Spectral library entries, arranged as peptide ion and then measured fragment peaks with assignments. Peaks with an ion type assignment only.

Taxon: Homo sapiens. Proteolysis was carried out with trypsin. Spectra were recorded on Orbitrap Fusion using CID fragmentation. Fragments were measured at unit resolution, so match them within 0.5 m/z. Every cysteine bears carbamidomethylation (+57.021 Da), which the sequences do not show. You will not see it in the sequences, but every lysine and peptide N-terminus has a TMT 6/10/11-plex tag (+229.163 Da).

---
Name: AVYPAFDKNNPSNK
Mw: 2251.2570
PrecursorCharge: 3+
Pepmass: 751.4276
ms2:
  400.33: 35  # b2
  563.33: 34  # b3
  630.34: 98  # y7(2+)
  674.45: 32  # y4
  745.59: 29  # precursor-18(3+)
  790.18: 66  # b10(2+)
  845.71: 100  # y11(2+)
  976.75: 27  # y13(2+)
  993.53: 42  # b7
  994.58: 21  # b7 iso1
Estimated confidence: almost certain

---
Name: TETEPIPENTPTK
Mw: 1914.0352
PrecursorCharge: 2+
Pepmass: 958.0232
ms2:
  376.37: 6  # y1
  460.35: 9  # b2 or y2-17
  561.33: 7  # b3
  574.40: 29  # y3
  575.42: 7  # y3 iso1
  662.37: 9  # a4
  672.30: 5  # b4-18
  675.50: 7  # y4
  690.40: 55  # b4
  691.29: 11  # b4 iso1
  787.39: 13  # b5
  788.42: 6  # b5 iso1
  789.47: 13  # y5
  872.47: 14  # a6
  900.55: 62  # b6
  949.33: 10  # precursor-18(2+)
  998.64: 6  # y7-17
  1015.57: 100  # y7
  1016.55: 22  # y7 iso1
  1126.57: 11  # b8
  1225.70: 64  # y9
  1226.67: 22  # y9 iso1
  1240.73: 5  # b9
  1341.70: 10  # b10
  1342.58: 6  # b10 iso1
  1354.80: 7  # y10
  1539.76: 5  # b12
Estimated confidence: almost certain